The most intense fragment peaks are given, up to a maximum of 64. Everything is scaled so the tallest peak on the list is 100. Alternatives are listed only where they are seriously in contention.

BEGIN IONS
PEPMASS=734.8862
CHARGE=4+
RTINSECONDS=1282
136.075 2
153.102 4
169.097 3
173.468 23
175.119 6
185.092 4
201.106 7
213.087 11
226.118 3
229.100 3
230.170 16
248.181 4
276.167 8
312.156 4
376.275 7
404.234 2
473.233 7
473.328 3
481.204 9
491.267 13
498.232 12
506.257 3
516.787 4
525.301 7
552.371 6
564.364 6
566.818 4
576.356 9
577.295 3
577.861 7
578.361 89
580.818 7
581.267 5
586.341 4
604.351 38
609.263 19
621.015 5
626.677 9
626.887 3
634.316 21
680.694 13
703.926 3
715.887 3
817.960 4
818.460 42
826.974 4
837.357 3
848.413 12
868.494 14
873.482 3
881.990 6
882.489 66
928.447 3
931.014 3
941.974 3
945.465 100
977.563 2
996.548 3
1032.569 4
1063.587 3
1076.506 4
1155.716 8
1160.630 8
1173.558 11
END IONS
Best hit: [TMT6plex]-SSSLPPK[TMT6plex]PPGGGDQPMPDVGATETR, very strong, 99%
Molecular formula: C120[13C]8H208N32[15N]2O42S; Monoisotopic mass: 2935.5115 Da; Precursor error: +1.4 ppm; Matched intensity: 72%; Backbone bonds with an ion: 16 of 24; Organism: Chaetomium thermophilum
Annotated peaks: 175.12 [y1 +R]; 276.17 [y2 +T]; 506.26 [y4 +TE]; 577.30 [y5 +A]; 634.32 [y6 +G]; 848.41 [y8 +DV]; 945.47 [y9 +P]; 473.23 [y9 2+]; 1076.51 [y10 +M]; 1173.56 [y11 +P]; 404.23 [b2 +[TMT6plex]-SS]; 491.27 [b3 +S]; 604.35 [b4 +L]; 1155.72 [b7 +PPK[TMT6plex]]; 578.36 [b7 2+]; 626.89 [b8 2+ +P]; 703.93 [b10 2+ +PG]; 818.46 [b13 2+ +GGD]; 882.49 [b14 2+ +Q]; 931.01 [b15 2+ +P]; 928.45 [y9-NH3]; 586.34 [b4-H2O]; 873.48 [b14-H2O 2+]; 576.36 [a4]; 185.09 [PD-CO internal]; 201.11 [PM-CO internal]; 213.09 [PD internal]; 226.12 [QP internal]; 229.10 [PM internal]; 312.16 [PDV internal]; 481.20 [PPGGGD internal]; 552.37 [PPK[TMT6plex] internal]; 230.17 [whole tag]

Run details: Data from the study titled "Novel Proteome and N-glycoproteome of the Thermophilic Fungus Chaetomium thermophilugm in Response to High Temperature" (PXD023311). Sample origin: Thermochaetoides thermophila. Sample details: strain: CGMCC 3.17990; material: mycelium; medium: CCM medium; time: 3 days growth; temperature: 30, 50 and 55 °C mixed in one TMT set; fraction: 2. Peptides were produced with trypsin as the protease. The mass spectrometer used was Q Exactive Plus, with HCD as the fragmentation method.